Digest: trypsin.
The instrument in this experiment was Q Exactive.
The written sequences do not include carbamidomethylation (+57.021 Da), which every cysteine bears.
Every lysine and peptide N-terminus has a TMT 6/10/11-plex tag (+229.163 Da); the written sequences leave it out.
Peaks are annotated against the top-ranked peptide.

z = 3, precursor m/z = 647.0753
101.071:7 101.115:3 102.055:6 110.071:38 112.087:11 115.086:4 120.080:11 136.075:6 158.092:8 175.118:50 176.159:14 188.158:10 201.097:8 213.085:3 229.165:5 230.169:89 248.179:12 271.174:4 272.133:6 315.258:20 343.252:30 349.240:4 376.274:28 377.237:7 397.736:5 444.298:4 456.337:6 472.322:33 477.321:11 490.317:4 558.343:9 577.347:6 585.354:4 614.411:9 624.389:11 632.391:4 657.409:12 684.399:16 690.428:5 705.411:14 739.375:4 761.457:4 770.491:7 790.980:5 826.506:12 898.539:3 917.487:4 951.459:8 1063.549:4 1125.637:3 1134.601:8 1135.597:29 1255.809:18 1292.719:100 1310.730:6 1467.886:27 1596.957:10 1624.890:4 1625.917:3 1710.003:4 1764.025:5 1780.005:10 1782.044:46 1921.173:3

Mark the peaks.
{"y1": 175.118, "y4": 472.322, "y6": 684.399, "y8^2+": 585.354, "y12": 1596.957, "b1": 343.252, "b2": 444.298, "b3": 558.343, "b4": 657.409, "b5": 770.491, "b6": 898.539, "b7": 1255.809, "b9": 1467.886, "b10^2+": 790.980, "b11^2+": 826.506, "y1-NH3": 158.092, "y2-NH3": 271.174, "a1": 315.258, "Imm-Q": 101.071, "Imm-R-NH3": 112.087, "tag ion": 230.169}

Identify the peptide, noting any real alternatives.
ITNVLQKPDLALR - 99%

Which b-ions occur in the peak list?
b1, b2, b3, b4, b5, b6, b7, b9, b10 and b11.